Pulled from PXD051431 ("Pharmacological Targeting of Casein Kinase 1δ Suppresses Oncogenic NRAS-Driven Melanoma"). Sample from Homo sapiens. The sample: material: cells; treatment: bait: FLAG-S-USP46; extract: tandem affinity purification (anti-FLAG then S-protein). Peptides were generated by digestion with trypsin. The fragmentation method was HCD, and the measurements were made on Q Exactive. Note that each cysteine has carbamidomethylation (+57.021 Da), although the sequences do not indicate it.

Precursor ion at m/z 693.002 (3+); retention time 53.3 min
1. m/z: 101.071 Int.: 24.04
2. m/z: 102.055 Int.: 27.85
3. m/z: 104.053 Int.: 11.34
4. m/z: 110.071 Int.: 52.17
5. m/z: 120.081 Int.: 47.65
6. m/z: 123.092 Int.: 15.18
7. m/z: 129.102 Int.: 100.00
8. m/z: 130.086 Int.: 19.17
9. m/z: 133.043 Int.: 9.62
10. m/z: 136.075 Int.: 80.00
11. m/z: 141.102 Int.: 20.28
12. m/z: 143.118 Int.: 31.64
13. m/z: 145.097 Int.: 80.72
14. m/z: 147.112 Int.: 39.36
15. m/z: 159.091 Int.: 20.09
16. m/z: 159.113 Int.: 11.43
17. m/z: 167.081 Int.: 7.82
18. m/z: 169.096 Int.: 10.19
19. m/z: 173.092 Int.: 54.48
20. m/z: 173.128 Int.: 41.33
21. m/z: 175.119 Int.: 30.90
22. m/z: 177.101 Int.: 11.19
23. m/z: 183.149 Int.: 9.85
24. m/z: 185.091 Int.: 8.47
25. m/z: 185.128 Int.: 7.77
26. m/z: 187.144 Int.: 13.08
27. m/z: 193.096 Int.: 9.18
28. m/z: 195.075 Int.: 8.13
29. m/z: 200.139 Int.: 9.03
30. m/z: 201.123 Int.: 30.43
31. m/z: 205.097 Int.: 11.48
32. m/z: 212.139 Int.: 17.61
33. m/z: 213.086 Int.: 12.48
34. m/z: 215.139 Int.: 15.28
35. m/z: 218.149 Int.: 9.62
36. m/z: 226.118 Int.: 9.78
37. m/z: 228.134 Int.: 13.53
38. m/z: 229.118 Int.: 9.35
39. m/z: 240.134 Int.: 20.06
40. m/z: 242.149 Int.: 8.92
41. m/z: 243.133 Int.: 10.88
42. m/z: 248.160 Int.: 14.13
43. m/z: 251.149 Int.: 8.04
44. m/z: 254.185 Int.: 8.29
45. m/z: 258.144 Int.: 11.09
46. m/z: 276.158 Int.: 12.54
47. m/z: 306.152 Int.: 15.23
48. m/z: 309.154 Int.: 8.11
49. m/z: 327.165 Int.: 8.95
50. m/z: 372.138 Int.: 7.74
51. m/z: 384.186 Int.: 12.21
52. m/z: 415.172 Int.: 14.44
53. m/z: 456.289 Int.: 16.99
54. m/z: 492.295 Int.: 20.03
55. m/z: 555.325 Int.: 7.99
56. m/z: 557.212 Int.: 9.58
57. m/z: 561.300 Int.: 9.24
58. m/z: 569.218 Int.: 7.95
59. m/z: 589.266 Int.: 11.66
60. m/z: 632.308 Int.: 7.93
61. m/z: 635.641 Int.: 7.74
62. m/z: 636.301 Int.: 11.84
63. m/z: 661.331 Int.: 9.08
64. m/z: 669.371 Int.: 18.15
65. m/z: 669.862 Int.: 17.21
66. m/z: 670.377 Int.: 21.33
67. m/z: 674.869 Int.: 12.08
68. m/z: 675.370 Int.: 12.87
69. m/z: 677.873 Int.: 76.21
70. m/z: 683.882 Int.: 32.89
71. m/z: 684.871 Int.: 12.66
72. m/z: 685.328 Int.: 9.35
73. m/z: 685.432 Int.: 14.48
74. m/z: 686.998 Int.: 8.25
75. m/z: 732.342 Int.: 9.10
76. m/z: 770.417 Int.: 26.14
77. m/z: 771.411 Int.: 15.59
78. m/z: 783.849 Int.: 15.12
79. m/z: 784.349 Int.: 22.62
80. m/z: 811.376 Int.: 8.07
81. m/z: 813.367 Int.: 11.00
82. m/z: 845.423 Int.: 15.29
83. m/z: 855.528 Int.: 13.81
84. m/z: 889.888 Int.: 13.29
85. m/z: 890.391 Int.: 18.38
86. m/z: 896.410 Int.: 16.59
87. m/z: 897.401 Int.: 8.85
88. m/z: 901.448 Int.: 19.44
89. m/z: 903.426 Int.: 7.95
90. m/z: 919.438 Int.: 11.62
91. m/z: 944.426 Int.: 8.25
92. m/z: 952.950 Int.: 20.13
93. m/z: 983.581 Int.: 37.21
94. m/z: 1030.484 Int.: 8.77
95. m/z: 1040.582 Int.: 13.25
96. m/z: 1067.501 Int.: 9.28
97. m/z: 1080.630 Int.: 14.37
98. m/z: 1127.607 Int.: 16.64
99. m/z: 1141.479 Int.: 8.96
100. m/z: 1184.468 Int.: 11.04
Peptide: TALDKIEEM[Oxidation]EMTNSHLAK (99%)
Modifications: oxidation on M9 | Formula: C86H145N23O32S2 | Calculated mass: 2075.9867 Da | Share of listed intensity explained: 33% | From protein: Leucine-rich repeat flightless-interacting protein 2 (LRRFIP2, Q9Y608) | Location: 688-705 | Precursor neutral mass: 2075.984 Da | Residues whose order the peaks leave open: T1-A2, D4-E7, S14-L16
Matched peaks:
mz,ion
102.055,imm E
104.053,imm M
110.071,imm H
129.102,y1-H2O
130.086,y1-NH3
145.097,a2
147.112,y1
173.092,b2
200.139,y2-H2O
201.123,y2-NH3
218.149,y2
555.325,y5
589.266,y10²⁺
635.641,y16³⁺
669.371,y6
686.998,precursor-H2O³⁺
770.417,y7
771.411,b7
896.410,y15²⁺
901.448,y8
944.426,y16-NH3²⁺
952.950,y16²⁺
1030.484,y9